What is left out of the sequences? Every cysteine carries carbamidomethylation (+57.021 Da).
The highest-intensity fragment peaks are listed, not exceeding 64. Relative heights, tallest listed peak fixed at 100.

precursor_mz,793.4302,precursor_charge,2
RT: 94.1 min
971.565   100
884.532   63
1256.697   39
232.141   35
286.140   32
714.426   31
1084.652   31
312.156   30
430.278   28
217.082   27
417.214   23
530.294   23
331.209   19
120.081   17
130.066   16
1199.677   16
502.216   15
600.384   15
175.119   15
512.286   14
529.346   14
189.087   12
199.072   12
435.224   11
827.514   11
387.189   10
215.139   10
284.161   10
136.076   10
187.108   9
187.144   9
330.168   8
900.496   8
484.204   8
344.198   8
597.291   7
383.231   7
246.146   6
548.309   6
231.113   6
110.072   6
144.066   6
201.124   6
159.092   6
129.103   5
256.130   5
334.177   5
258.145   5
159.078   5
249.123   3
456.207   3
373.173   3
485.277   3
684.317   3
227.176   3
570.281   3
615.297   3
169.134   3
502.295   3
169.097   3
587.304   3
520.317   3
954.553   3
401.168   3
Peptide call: DTLGDLSGLNAVVVGR
Confidence in the match: 0.99
Next best: -
Calculated monoisotopic mass: 1584.8471 Da
Precursor mass error: -0.8 ppm
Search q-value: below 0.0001
Precursor neutral mass: 1584.846 Da
Peak annotations: 175.119 = y1 +R | 232.141 = y2 +G | 331.209 = y3 +V | 430.278 = y4 +V | 529.346 = y5 +V | 600.384 = y6 +A | 714.426 = y7 +N | 827.514 = y8 +L | 884.532 = y9 +G | 971.565 = y10 +S | 1084.652 = y11 +L | 1199.677 = y12 +D | 1256.697 = y13 +G | 217.082 = b2 +DT | 330.168 = b3 +L | 387.189 = b4 +G | 502.216 = b5 +D | 615.297 = b6 +L | 199.072 = b2-H2O | 312.156 = b3-H2O | 484.204 = b5-H2O | 597.291 = b6-H2O | 684.317 = b7-H2O | 189.087 = a2 | 587.304 = a6 | 187.144 = internal TL-CO | 201.124 = internal LS | 215.139 = internal TL | 258.145 = internal LSG | 286.140 = internal LGD | 373.173 = internal GDLS

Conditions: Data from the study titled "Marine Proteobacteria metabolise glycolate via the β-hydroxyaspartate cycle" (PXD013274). The sample was sourced from Paracoccus denitrificans PD1222. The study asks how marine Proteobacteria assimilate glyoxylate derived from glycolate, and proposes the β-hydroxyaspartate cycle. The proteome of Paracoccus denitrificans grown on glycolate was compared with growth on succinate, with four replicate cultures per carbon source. Experimental condition: strain: PD1222; material: cells; time: mid-exponential phase; extract: SDS lysate, tryptic peptides (SP3). Cleavage enzyme: trypsin. What were the spectra measured on? Q Exactive.